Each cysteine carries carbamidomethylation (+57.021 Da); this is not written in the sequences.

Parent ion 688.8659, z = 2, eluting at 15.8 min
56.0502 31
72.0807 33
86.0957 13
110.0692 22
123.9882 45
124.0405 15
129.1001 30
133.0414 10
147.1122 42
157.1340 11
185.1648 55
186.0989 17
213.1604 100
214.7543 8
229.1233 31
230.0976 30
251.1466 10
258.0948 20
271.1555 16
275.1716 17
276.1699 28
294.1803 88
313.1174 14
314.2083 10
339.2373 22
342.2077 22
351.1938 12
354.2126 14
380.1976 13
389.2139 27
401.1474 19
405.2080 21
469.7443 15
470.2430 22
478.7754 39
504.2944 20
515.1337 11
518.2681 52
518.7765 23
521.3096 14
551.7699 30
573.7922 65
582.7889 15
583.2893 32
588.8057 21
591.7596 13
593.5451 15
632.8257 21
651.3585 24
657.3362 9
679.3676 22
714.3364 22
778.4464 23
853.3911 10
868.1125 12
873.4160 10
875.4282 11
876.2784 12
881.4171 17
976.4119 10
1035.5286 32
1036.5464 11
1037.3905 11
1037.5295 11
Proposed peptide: LVEPCKEAGVFK 0.99
Formula: C62H101N15O18S; Theoretical neutral mass: 1375.7170 Da; Precursor error: +0.2 ppm; Matched intensity: 41%; Cleavages seen: 7 of 11; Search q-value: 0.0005; Observed mass: 1375.717 Da; Residues the ladder does not order: L1-V2, K6-E7, A8-V10
Fragment assignments:
mz,ion
147.1122,y1
294.1803,y2
521.3096,y5
778.4464,y7
469.7443,y8++
1035.5286,y9
518.2681,y9++
582.7889,y10++
213.1604,b2
342.2077,b3
276.1699,y2-H2O
573.7922,y10-H2O++
185.1648,a2
314.2083,a3
72.0807,imm V
86.0957,imm L/I
133.0414,imm C(cam)

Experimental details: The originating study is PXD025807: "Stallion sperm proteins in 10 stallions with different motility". Species sampled: Equus caballus. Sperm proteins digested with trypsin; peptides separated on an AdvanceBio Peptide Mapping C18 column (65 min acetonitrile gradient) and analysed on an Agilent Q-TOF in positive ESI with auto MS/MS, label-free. The sample was digested using trypsin. Which fragmentation method? CID.